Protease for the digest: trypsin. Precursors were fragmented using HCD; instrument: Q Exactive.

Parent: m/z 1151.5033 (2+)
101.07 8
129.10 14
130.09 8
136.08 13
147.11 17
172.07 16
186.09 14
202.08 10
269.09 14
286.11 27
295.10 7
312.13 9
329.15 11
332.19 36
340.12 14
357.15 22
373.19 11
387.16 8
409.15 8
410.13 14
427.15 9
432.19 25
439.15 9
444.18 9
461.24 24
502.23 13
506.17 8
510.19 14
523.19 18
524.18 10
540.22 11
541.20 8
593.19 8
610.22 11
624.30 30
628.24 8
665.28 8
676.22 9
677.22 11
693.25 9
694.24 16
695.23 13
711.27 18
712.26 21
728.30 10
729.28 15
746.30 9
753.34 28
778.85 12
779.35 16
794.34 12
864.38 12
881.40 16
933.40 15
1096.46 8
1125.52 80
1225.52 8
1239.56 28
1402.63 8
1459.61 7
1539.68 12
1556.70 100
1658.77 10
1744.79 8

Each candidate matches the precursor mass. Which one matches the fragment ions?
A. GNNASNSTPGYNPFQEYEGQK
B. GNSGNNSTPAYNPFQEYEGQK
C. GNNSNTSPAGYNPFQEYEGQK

Answer: A
Matches among the b and y ions: 17 for A, 10 for B and 11 for C.

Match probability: 99%
Explained peaks:
101.07: immonium Q
129.10: y1-H2O
130.09: y1-NH3
136.08: immonium Y
147.11: y1
172.07: b2
186.09: int NA
202.08: int SN
269.09: b3-NH3
286.11: b3
329.15: a4
332.19: y3
340.12: b4-NH3
357.15: b4
373.19: int PFQ
387.16: int NNAS
427.15: b5-NH3
432.19: int PGYN
444.18: b5
461.24: y4
502.23: int PFQE
540.22: b6-H2O
541.20: b6-NH3
624.30: y5
728.30: b8-H2O
729.28: b8-NH3
746.30: b8
753.34: y6
778.85: y13++
779.35: y13++ isotope
794.34: int PFQEYE
864.38: y7-NH3
881.40: y7
1125.52: y9
1239.56: y10
1402.63: y11
1539.68: y13-NH3
1556.70: y13
1744.79: y15